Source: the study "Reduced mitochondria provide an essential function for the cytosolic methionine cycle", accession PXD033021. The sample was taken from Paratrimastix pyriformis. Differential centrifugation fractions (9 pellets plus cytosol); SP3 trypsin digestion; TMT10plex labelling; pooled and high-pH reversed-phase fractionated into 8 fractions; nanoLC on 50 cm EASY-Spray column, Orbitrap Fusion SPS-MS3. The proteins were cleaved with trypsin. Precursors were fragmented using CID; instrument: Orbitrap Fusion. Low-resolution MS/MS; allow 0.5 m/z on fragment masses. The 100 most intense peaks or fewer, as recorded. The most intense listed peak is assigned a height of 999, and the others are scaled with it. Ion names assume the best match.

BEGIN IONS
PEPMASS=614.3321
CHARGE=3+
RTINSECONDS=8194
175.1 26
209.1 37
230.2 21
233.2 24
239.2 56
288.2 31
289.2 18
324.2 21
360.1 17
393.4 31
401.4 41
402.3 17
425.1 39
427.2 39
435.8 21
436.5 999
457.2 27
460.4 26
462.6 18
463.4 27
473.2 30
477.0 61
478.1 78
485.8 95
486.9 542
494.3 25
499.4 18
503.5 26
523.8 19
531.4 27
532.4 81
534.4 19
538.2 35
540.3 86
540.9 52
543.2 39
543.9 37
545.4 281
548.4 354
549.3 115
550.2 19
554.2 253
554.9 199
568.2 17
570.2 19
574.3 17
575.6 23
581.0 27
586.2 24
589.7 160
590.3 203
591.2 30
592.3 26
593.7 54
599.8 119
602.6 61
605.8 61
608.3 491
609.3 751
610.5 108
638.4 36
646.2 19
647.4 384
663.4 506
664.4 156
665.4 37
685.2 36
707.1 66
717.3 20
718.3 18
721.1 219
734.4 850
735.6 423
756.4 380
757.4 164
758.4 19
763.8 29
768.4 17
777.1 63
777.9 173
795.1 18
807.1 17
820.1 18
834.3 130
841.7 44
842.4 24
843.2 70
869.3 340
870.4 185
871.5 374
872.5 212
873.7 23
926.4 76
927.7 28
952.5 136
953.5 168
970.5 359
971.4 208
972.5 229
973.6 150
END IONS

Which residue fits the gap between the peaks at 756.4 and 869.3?
Observed 112.9, residue mass 113.1, matched to leucine or isoleucine (L/I).

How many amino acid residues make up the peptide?
A total of 13 residues.

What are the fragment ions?
175.1 -> y1, 288.2 -> y2, 401.4 -> y3, 548.4 -> y4, 663.4 -> y5, 734.4 -> y6, 871.5 -> y7, 436.5 -> y7^2+, 972.5 -> y8, 486.9 -> y8^2+, 393.4 -> b1, 494.3 -> b2, 609.3 -> b3, 756.4 -> b4, 869.3 -> b5, 970.5 -> b6, 485.8 -> b6^2+, 554.2 -> b7^2+, 590.3 -> b8^2+, 647.4 -> b9^2+, 721.1 -> b10^2+, 834.3 -> b12^2+, 952.5 -> b6-H2O, 545.4 -> b7-H2O^2+, 608.3 -> prec-H2O^3+, 549.3 -> y4 isotope, 610.5 -> b3 isotope, 664.4 -> y5 isotope, 735.6 -> y6 isotope, 757.4 -> b4 isotope, 870.4 -> b5 isotope, 872.5 -> y7 isotope, 971.4 -> b6 isotope, 973.6 -> y8 isotope

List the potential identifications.
1. (+229.16)-YTDFLTHADFLLR (0.99)